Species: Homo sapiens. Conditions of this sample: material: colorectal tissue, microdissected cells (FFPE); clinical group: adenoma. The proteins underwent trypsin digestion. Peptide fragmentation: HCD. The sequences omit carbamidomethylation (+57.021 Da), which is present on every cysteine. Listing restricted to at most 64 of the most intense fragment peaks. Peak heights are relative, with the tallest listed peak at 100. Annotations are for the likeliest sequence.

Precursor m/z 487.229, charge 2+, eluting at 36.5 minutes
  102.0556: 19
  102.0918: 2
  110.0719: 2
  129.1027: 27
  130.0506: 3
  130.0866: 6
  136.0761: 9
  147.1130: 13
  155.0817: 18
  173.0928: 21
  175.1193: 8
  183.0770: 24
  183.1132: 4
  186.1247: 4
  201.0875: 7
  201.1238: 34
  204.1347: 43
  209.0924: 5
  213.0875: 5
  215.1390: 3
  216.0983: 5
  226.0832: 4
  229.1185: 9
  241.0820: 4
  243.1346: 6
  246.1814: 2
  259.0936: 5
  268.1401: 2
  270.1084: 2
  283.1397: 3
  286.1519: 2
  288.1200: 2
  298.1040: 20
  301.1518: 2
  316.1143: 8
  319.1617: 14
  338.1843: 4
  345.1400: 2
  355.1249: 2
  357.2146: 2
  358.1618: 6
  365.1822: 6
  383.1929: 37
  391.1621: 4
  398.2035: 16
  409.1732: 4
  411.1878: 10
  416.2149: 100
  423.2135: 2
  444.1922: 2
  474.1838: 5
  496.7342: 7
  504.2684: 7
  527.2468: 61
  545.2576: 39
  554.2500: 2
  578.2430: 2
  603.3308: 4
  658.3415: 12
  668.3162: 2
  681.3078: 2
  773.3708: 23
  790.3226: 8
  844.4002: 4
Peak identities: 102.0556 (a1); 129.1027 (y1-18); 130.0866 (y1-17); 147.1130 (y1); 173.0928 (a2); 183.0770 (b2-18); 186.1247 (y2-18); 201.0875 (b2); 201.1238 (int DI-28); 204.1347 (y2); 213.0875 (int PN(+0.98)); 215.1390 (int IE-28); 229.1185 (int DI); 243.1346 (int IE); 270.1084 (int PN(+0.98)G); 288.1200 (a3); 298.1040 (b3-18); 301.1518 (y3-18); 316.1143 (b3); 319.1617 (y3); 358.1618 (int DIE); 398.2035 (y4-18); 411.1878 (b4-18); 416.2149 (y4); 527.2468 (y5-18); 545.2576 (y5); 658.3415 (y6); 773.3708 (y7); 844.4002 (y8)
Best candidate: EADIEPN(+0.98)GK
Posterior probability: 0.99
Chemical formula: C40H64N10O18; Backbone bonds with an ion: 8 of 8; From protein: Calmodulin-like protein 4 (CALML4, Q96GE6); Protein's organism: Homo sapiens; Precursor neutral mass: 972.443 Da